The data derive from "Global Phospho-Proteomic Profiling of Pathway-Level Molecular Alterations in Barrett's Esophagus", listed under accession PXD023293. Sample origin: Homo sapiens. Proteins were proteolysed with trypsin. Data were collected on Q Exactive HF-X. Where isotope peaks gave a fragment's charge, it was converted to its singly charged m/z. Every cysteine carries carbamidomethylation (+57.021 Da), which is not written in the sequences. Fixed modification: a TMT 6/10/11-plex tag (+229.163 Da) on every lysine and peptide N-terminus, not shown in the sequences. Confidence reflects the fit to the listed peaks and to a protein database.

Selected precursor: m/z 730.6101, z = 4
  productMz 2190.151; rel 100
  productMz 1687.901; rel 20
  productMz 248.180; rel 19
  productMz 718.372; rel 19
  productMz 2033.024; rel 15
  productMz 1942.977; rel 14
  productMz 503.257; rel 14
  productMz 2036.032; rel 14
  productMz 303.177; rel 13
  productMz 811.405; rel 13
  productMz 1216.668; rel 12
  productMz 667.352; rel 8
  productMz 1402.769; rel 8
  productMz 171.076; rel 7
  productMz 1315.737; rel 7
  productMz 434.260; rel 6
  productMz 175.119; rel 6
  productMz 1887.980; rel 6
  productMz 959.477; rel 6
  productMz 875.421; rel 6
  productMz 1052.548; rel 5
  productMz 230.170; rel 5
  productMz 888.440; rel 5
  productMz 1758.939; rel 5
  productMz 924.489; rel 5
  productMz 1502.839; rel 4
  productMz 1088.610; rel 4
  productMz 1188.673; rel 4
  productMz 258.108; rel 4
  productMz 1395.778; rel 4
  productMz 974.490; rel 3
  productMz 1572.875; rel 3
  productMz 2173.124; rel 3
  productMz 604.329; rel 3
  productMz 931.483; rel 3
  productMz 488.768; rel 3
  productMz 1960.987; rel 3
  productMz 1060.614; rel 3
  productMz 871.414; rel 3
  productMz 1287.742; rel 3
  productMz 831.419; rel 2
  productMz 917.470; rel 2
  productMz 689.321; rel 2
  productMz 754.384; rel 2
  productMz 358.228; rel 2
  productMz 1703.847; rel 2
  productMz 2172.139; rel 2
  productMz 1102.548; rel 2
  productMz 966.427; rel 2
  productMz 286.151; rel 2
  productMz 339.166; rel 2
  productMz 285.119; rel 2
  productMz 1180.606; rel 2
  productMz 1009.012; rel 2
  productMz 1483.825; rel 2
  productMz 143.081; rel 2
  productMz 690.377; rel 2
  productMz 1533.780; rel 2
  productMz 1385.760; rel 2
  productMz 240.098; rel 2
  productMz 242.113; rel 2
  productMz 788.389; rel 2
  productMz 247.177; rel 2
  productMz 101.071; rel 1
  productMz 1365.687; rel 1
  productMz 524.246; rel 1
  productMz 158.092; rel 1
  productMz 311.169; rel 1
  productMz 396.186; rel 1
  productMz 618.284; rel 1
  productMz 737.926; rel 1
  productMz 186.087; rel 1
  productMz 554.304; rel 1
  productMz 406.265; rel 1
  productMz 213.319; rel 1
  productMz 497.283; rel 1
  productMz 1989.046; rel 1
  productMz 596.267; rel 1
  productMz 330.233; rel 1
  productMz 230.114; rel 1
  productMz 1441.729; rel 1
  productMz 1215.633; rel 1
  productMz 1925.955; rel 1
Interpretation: GFP(ox)GNP(ox)GAP(ox)GSP(ox)GPAGQQGAIGSP(ox)GPAGPR 0.70
Fragment annotation: 101.071: imm. Q | 158.092: y1-NH3 | 175.119: y1 | 230.170: tag ion | 240.098: int(P(ox)GS-H2O) | 242.113: int(P(ox)GA) | 258.108: int(P(ox)GS) | 285.119: int(P(ox)GN) | 339.166: int(P(ox)GPA) | 396.186: int(P(ox)GPAG) | 406.265: a2 | 434.260: b2 | 497.283: y5 | 524.246: int(P(ox)GPAGQ) | 554.304: y6 | 604.329: b4 | 667.352: y7 | 690.377: a5 | 718.372: b5 | 754.384: y8 | 811.405: y9 | 831.419: b6 | 871.414: b7-NH3 | 888.440: b7 | 924.489: y10 | 931.483: a8 | 959.477: b8 | 1052.548: y12 | 1180.606: y13 | 1365.687: y15 | 1533.780: y17 | 1703.847: y19